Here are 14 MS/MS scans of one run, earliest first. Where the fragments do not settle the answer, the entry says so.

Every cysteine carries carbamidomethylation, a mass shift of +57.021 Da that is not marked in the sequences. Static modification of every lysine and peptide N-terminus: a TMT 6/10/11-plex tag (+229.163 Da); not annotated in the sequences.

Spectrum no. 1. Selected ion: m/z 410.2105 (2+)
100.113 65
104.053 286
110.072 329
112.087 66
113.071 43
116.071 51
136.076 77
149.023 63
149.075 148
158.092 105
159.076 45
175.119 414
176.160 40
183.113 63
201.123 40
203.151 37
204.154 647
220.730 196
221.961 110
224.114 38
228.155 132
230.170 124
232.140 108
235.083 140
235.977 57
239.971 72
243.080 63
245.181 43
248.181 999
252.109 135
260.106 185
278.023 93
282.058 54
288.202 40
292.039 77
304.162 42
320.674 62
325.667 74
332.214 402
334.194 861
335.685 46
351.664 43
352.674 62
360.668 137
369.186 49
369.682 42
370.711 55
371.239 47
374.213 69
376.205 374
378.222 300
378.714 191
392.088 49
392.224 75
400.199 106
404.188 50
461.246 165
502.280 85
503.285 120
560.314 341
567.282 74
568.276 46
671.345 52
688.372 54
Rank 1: no reliable match

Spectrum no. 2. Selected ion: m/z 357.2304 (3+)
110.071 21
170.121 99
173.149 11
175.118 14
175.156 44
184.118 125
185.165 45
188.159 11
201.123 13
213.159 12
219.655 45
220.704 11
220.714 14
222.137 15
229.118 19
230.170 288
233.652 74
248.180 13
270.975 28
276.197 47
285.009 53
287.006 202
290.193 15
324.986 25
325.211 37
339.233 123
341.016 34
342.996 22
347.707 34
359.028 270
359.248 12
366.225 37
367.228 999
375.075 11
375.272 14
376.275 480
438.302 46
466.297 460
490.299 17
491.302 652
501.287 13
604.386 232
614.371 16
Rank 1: no peptide assigned

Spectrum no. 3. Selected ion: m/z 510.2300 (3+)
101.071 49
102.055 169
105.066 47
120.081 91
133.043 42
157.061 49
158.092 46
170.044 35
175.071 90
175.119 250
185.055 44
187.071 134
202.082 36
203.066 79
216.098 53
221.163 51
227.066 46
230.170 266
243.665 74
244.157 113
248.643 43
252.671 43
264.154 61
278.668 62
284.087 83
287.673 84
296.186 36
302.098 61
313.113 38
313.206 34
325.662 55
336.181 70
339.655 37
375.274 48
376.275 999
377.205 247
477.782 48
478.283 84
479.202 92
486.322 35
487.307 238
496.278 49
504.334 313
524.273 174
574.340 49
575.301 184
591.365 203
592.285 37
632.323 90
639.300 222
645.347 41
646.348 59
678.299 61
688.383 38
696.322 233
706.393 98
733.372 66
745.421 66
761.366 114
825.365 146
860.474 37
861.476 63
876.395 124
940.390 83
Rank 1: AM(ox)DDVCIGCSR (low)
Matched peaks: y1+ at 175.119; y4+ at 479.202; y5+ at 592.285; b4+ at 678.299; y1-NH3+ at 158.092; imm(C(cam)) at 133.043; cleaved tag at 230.170
Likely co-fragmented peptide: M(ox)FDGEDSQK (3+), giving y1+ at 376.275; y2+ at 504.334; b2+ at 524.273; y3+ at 591.365; b3+ at 639.300; b4+ at 696.322; y4+ at 706.393; b5+ at 825.365; b6+ at 940.390

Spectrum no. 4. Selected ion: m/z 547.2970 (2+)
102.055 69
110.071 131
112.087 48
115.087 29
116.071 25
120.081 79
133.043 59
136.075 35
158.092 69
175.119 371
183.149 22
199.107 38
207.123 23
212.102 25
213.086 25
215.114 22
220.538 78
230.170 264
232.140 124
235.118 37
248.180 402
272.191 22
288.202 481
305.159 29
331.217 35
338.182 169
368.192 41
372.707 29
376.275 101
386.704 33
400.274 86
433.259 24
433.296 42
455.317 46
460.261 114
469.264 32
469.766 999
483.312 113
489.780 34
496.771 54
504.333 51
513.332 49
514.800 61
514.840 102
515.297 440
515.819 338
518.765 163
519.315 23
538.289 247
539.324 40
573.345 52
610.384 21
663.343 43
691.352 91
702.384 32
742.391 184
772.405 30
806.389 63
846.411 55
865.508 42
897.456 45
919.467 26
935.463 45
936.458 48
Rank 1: none found

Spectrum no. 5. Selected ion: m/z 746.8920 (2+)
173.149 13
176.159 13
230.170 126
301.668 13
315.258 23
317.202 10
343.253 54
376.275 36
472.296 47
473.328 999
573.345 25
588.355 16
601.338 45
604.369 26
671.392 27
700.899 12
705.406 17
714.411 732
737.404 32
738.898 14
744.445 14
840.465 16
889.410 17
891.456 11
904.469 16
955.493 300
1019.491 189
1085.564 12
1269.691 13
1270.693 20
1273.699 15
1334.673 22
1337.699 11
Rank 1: SGLDGDDMPK (moderate)
Matched peaks: y1+ at 376.275; y2+ at 473.328; y3+ at 604.369; b1+ at 317.202; b7+ at 889.410; cleaved tag at 230.170
Likely co-fragmented peptide: LEEM(ox)GVDPK (2+), giving b2+ at 472.296; y3+ at 588.355; b3+ at 601.338; y5+ at 744.445; b6+ at 904.469; b7+ at 1019.491

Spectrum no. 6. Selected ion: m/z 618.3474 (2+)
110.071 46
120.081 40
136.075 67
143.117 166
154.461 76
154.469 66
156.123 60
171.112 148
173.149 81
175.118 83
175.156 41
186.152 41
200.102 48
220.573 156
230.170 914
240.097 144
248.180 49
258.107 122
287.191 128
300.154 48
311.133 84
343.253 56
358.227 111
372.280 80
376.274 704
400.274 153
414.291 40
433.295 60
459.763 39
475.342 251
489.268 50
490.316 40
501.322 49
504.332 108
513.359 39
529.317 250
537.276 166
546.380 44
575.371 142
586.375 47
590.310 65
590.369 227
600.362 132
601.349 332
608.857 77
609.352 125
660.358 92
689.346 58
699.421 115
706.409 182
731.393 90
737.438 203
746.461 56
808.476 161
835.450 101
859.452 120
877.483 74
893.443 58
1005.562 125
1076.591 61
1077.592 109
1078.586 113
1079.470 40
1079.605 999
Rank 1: IAVADYQAR (low)
Matched peaks: y1+ at 175.118; y4+ at 537.276; y8+ at 893.443; b1+ at 343.253; b2+ at 414.291; b3+ at 513.359; b5+ at 699.421; imm(Y) at 136.075; cleaved tag at 230.170

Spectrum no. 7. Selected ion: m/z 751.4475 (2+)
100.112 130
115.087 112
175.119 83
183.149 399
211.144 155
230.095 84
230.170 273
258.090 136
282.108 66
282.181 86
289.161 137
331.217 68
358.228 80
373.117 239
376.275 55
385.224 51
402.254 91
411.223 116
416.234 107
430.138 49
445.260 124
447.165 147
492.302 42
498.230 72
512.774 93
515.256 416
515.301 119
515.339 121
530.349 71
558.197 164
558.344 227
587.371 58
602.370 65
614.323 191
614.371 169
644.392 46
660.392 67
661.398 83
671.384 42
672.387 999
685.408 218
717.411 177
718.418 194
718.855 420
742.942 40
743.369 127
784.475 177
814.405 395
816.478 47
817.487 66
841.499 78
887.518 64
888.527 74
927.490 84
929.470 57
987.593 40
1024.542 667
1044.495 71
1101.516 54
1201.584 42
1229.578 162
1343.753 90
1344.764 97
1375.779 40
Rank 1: unknown
Some peaks fit a peptide that may have been co-isolated: QSINPCDGQPIAEVPEGGR (3+), giving y1+ at 175.119; y3+ at 289.161; b2+ at 445.260; y5+ at 515.256; b3+ at 558.344; y6+ at 614.323; b4+ at 672.387; y7+ at 743.369; y8+ at 814.405; y9+ at 927.490; b6+ at 929.470; y10+ at 1024.542; b7+ at 1044.495; b8+ at 1101.516; b9+ at 1229.578

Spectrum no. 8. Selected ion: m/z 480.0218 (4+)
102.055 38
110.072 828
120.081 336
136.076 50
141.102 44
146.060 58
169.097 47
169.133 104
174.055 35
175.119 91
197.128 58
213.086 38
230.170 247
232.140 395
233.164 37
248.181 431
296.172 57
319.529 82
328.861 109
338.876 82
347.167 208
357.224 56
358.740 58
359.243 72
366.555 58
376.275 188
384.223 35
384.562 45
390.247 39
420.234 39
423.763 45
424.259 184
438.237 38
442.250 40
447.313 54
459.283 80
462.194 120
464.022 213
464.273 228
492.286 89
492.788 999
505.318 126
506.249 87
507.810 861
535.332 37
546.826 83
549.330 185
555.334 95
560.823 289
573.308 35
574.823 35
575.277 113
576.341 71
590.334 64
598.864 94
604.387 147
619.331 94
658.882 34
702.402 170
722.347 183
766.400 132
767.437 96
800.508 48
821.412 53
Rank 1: unknown

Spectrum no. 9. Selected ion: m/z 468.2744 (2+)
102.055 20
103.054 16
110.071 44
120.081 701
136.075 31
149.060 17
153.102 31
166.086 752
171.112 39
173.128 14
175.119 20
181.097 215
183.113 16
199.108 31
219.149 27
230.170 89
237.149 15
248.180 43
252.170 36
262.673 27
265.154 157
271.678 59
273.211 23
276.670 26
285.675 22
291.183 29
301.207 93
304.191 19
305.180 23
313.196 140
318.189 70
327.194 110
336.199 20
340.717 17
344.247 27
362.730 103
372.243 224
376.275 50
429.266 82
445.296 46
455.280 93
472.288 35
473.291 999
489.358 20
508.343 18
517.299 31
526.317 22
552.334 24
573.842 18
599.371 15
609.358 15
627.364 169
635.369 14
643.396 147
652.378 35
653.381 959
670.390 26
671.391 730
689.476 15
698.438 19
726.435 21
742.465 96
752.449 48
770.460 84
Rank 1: unknown

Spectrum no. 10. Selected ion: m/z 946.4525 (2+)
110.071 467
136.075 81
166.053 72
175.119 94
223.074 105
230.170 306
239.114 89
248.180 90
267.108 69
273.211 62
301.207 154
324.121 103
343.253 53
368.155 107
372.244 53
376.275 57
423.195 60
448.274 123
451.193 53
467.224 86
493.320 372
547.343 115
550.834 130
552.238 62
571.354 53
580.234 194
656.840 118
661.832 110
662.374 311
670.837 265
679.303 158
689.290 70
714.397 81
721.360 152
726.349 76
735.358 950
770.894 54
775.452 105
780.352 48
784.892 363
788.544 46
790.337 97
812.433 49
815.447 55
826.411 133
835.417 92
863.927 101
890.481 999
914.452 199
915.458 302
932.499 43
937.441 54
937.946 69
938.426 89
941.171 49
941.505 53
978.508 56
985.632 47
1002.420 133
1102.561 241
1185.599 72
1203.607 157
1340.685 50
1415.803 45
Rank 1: unknown
Some peaks fit a peptide that may have been co-isolated: LGGAADTYCTAITVDDGKPVVTR (3+), giving y1+ at 175.119; y5+ at 571.354; b6+ at 714.397; b7+ at 815.447; b8+ at 978.508; y7+ at 985.632; y11+ at 1415.803

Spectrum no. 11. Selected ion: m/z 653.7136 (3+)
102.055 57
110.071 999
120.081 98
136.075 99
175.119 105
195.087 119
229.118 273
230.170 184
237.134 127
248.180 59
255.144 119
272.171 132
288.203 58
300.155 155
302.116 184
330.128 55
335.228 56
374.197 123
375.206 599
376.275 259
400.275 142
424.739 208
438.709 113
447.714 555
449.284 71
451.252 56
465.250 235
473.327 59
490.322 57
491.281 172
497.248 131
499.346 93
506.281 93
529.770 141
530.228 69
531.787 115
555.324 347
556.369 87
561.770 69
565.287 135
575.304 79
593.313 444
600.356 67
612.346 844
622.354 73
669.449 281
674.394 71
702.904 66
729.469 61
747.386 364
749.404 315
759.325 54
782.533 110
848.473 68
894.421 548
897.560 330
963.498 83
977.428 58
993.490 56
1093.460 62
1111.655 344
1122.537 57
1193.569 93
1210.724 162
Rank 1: AVGVILSGTGTDGTRGIR (moderate)
Matched peaks: y1+ at 175.119; y2+ at 288.203; b2+ at 400.275; b4+ at 556.369; b5+ at 669.449; b6+ at 782.533; cleaved tag at 230.170

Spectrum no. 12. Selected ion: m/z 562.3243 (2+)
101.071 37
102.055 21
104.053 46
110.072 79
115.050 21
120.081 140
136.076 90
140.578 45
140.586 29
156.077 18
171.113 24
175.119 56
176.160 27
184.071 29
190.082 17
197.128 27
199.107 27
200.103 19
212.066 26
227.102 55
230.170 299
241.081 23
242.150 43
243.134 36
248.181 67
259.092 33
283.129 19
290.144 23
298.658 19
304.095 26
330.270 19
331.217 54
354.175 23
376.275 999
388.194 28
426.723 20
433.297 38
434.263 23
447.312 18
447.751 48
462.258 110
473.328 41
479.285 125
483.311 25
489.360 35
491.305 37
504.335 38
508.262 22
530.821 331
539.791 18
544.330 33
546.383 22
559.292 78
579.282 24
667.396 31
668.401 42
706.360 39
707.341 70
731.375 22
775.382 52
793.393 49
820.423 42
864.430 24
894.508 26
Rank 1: unknown

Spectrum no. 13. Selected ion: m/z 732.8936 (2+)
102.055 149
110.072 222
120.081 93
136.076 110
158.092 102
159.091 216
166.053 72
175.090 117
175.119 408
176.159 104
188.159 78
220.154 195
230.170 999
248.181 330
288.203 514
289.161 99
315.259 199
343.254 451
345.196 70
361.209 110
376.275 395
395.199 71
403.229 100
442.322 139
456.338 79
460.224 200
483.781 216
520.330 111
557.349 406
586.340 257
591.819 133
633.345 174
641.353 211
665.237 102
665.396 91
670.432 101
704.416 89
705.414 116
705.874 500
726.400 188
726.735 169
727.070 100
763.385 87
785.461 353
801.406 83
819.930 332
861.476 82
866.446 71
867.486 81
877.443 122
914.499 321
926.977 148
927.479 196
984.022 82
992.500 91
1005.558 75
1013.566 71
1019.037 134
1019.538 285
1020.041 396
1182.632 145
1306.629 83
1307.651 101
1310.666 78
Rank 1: none found

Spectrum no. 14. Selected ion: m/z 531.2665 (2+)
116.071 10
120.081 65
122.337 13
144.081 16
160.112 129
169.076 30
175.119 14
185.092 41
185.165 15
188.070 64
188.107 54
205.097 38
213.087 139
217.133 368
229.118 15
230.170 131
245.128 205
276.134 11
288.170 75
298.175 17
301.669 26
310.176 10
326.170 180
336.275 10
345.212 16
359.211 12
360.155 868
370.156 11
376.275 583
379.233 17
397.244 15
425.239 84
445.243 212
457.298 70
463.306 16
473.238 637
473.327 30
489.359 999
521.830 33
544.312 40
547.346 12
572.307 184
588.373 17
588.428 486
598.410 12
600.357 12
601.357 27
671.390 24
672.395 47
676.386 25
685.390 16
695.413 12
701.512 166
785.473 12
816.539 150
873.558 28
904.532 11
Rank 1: unidentified

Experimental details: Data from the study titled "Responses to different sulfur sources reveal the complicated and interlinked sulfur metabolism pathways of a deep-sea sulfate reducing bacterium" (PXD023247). The specimen is from Oceanidesulfovibrio marinus. Digested with trypsin. Acquired on Q Exactive Plus with HCD.